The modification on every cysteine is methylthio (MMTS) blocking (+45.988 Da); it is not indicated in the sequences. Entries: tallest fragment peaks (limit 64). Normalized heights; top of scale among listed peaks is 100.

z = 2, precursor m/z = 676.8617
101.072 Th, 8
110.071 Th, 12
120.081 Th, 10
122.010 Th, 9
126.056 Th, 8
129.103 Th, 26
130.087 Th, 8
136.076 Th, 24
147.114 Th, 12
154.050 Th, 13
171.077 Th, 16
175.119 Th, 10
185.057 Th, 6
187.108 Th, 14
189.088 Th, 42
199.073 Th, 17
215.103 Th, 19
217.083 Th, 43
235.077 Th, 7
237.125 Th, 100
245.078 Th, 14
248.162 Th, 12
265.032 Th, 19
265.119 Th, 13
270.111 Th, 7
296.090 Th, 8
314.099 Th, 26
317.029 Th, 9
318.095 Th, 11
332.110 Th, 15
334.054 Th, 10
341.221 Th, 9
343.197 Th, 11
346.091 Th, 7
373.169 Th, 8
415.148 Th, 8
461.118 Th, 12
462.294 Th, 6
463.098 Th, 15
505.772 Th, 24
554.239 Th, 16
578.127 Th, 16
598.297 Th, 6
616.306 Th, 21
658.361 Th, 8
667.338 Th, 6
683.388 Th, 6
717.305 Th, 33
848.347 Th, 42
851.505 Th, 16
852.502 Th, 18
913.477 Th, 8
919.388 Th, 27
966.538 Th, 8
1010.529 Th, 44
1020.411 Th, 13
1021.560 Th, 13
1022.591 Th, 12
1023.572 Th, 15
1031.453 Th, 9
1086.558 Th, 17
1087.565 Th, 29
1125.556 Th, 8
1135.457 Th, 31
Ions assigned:
175.119	y1 +R
913.477	y8
1010.529	y9 +P
505.772	y9(2+)
1125.556	y10 +D
343.197	b3 +KVD
683.388	y6-H2O
101.072	imm(Q)
ID: KVDPPDVEQLGR - high
PTMs: none
Calculated monoisotopic mass: 1351.7096 Da
Explained intensity: 11%
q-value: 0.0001
Source protein: Mitochondrial FAD-linked sulfhydryl oxidase ERV1 (ERV1, P27882)
Species: Saccharomyces cerevisiae
Neutral mass: 1351.709 Da
Order not shown by the fragments: K1-V2, P5-G11

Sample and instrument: The origin of the sample is Saccharomyces cerevisiae. The sample: material: mitochondria; method: Orbitrap Exploris 480, DDA positive mode. The digest was prepared with trypsin.